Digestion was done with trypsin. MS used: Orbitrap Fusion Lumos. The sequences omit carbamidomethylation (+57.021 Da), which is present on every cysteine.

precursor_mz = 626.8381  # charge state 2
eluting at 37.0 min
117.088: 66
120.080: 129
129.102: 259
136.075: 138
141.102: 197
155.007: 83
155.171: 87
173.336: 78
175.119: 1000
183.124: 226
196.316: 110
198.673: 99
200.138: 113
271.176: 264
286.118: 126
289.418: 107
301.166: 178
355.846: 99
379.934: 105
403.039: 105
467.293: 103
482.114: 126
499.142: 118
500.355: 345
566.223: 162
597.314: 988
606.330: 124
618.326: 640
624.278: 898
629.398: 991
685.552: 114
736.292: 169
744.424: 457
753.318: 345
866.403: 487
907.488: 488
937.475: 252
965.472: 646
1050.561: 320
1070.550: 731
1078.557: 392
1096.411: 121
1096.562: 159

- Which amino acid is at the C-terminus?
  Arginine, symbol R.

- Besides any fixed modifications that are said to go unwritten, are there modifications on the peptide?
  Yes, it bears an acetaldehyde adduct on the N-terminus.

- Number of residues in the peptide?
  Length: 9 residues.

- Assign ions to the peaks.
  136.075  immonium Y
175.119  y1
183.124  b1
271.176  y2-NH3
500.355  y4
618.326  prec-NH3^2
624.278  b4
629.398  y5
736.292  b5-NH3
744.424  y6
753.318  b5
866.403  b6
907.488  y7
937.475  a7
965.472  b7
1050.561  a8
1070.550  y8
1078.557  b8

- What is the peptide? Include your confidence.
  [Delta:H(2)C(2)]-RYYDELVLR
Conf.: 90%

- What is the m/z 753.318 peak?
  The ion at m/z 753.318 is b5, corresponding to the first 5 residues (RYYDE), charge 1+.

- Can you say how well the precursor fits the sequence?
  Using the theoretical m/z of 626.8379, one obtains an error of +0.4 ppm.